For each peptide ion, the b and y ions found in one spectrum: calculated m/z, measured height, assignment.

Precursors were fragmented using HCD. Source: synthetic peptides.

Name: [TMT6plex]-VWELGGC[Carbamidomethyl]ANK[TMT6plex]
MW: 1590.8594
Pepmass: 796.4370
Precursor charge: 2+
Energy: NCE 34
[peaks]
1263.6354	77 [y9]
1216.5983	6 [b9]
1077.5560	31 [y8]
1031.5182	12 [b7]
948.5134	58 [y7]
871.4875	6 [b6]
835.4294	72 [y6]
814.4661	18 [b5]
778.4079	28 [y5]
757.4446	32 [b4]
721.3864	15 [y4]
644.3605	85 [b3]
561.3558	17 [y3]
515.3179	29 [b2]
490.3187	18 [y2]
376.2757	29 [y1]
329.2386	100 [b1]

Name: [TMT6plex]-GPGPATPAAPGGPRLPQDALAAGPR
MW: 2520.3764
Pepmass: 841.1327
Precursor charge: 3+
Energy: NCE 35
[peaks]
1174.1396	18 [b24^2]
1160.6261	13 [b12]
1125.6133	14 [b23^2]
1118.1033	53 [y24^2]
1108.6110	15 [y11]
1103.6046	6 [b11]
1097.1025	22 [b22^2]
1069.5769	16 [y23^2]
1061.5840	23 [b21^2]
1041.0662	30 [y22^2]
1026.0654	16 [b20^2]
995.5269	49 [y10]
992.5398	5 [y21^2]
969.5234	16 [b19^2]
957.0212	14 [y20^2]
949.5305	43 [b9]
934.0048	90 [b18^2]
906.4974	54 [y19^2]
878.4933	18 [b8]
876.4913	3 [b17^2]
822.4525	8 [y17^2]
812.4620	2 [b16^2]
786.9339	20 [y16^2]
770.4155	7 [y8]
763.9357	9 [b15^2]
710.4034	47 [b6]
709.8968	4 [y14^2]
707.3936	17 [b14^2]
681.3860	7 [y13^2]
655.3886	100 [y7]
609.3558	20 [b5]
584.3515	4 [y6]
498.2671	4 [y10^2]
471.2674	4 [y5]
441.2659	20 [b3]
400.2303	5 [y4]
384.2444	3 [b2]
329.1932	5 [y3]
287.1917	44 [b1]
272.1717	5 [y2]
175.1190	9 [y1]

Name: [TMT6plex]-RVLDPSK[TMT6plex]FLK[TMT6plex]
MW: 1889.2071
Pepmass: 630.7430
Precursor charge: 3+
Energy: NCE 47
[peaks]
897.5355	2 [b6]
713.4507	100 [b4]
636.4282	14 [y3]
627.9003	2 [b7^2]
598.4238	14 [b3]
589.3891	23 [y6^2]
540.8627	4 [y5^2]
497.3467	2 [y4^2]
489.3598	24 [y2]
485.3397	8 [b2]
386.2713	37 [b1]
376.2757	51 [y1]
357.2290	11 [b4^2]
299.7155	2 [b3^2]
193.6393	2 [b1^2]

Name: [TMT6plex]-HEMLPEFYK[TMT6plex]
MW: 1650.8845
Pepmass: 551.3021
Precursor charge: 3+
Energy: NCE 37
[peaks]
966.4916	8 [b6]
912.5028	30 [y5]
815.4501	31 [y4]
740.3962	55 [b4]
686.4075	65 [y3]
627.3122	100 [b3]
539.3391	67 [y2]
513.2971	2 [y6^2]
496.2717	87 [b2]
483.7495	1 [b6^2]
456.7551	8 [y5^2]
419.2281	3 [b5^2]
376.2757	56 [y1]
370.7018	7 [b4^2]
367.2291	27 [b1]
314.1597	18 [b3^2]
270.1732	3 [y2^2]
248.6395	23 [b2^2]
184.1182	1 [b1^2]

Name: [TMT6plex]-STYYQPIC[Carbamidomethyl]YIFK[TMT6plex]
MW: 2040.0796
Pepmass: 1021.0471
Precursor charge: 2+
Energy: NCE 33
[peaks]
1665.8185	1 [b11]
1623.8442	2 [y10]
1518.7500	4 [b10]
1460.7809	7 [y9]
1405.6660	5 [b9]
1297.7177	10 [y8]
1242.6027	7 [b8]
1169.6591	72 [y7]
1082.5720	12 [b7]
1072.6062	5 [y6]
969.4879	4 [b6]
959.5222	23 [y5]
872.4351	100 [b5]
799.4915	17 [y4]
744.3766	56 [b4]
636.4282	26 [y3]
585.3331	3 [y7^2]
581.3132	55 [b3]
523.3442	70 [y2]
418.2499	38 [b2]
376.2757	63 [y1]
317.2022	29 [b1]

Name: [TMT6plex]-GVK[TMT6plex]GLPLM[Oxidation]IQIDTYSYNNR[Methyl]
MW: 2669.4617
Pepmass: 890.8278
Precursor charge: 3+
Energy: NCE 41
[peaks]
1400.6804	5 [y11]
1287.5964	8 [y10]
1159.5378	16 [y9]
1123.7604	6 [b7]
1046.4537	19 [y8]
931.4268	32 [y7]
913.6235	22 [b5]
830.3792	11 [y6]
800.5394	17 [b4]
756.4728	10 [b10^2]
743.5180	8 [b3]
692.4435	3 [b9^2]
667.3158	15 [y5]
635.9015	27 [b8^2]
580.2838	7 [y4]
562.3838	77 [b7^2]
505.8418	18 [b6^2]
457.3154	100 [b5^2]
417.2205	4 [y3]
400.7733	29 [b4^2]
386.2601	9 [b2]
372.2626	5 [b3^2]
303.1775	4 [y2]
287.1917	7 [b1]
189.1346	21 [y1]

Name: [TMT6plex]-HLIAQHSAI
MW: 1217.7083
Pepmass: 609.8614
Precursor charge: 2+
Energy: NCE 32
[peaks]
929.5519	7 [b6]
792.4929	98 [b5]
664.4344	33 [b4]
593.3973	29 [b3]
544.3141	49 [b8^2]
508.7956	100 [b7^2]
480.3132	22 [b2]
465.2796	73 [b6^2]
427.2299	24 [y4]
396.7501	18 [b5^2]
367.2291	10 [b1]
332.7208	5 [b4^2]
132.1019	5 [y1]

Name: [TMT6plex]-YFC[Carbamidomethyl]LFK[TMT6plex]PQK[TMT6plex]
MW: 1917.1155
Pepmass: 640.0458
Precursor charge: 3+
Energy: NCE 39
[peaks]
1317.7429	3 [b6]
1105.7134	3 [y5]
960.4851	11 [b5]
958.6450	6 [y4]
813.4167	13 [b4]
771.9308	5 [b8^2]
763.4519	22 [y8^2]
700.3326	16 [b3]
689.9177	13 [y7^2]
659.3751	37 [b6^2]
609.9023	6 [y6^2]
601.3871	100 [y3]
553.3604	9 [y5^2]
540.3019	11 [b2]
504.3343	7 [y2]
479.8261	12 [y4^2]
393.2336	28 [b1]
376.2757	26 [y1]
301.1972	2 [y3^2]

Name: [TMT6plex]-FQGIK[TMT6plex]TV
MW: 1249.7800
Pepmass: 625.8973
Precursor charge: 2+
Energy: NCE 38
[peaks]
874.5559	83 [y6]
746.4974	85 [y5]
689.4759	22 [y4]
675.4027	63 [b4]
567.3578	55 [b6^2]
562.3187	58 [b3]
516.8339	78 [b5^2]
505.2972	63 [b2]
377.2386	100 [b1]